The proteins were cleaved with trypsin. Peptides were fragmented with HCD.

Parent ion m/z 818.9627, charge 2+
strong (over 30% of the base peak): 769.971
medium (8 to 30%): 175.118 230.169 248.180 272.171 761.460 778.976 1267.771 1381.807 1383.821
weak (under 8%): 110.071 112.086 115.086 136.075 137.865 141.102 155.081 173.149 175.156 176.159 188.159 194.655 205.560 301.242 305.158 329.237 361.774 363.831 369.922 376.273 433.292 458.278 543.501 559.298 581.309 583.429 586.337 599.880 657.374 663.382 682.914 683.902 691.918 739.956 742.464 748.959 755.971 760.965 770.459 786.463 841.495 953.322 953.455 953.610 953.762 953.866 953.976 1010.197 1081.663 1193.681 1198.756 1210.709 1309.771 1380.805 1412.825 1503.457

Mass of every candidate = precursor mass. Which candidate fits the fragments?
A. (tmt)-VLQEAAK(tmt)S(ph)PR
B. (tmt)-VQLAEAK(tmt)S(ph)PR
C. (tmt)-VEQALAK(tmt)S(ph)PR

Option C: (tmt)-VEQALAK(tmt)S(ph)PR. Matched ions (b and y): 7 for A, 7 for B and 10 for C.

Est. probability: 0.99
Marked peaks: 769.971 precursor-H3PO4²⁺ | 230.169 tag ion | 272.171 y2 | 175.118 y1 | 1267.771 b8-H3PO4 | 770.459 b5 | 301.242 a1 | 329.237 b1 | 1210.709 y9-H3PO4 | 682.914 b9-H3PO4²⁺ | 586.337 b3 | 657.374 b4 | 458.278 b2 | 953.610 y7-H3PO4 | 841.495 b6 | 112.086 Imm-R-NH3 | 599.880 b7²⁺ | 1081.663 y8-H3PO4 | 1198.756 b7 | 742.464 a5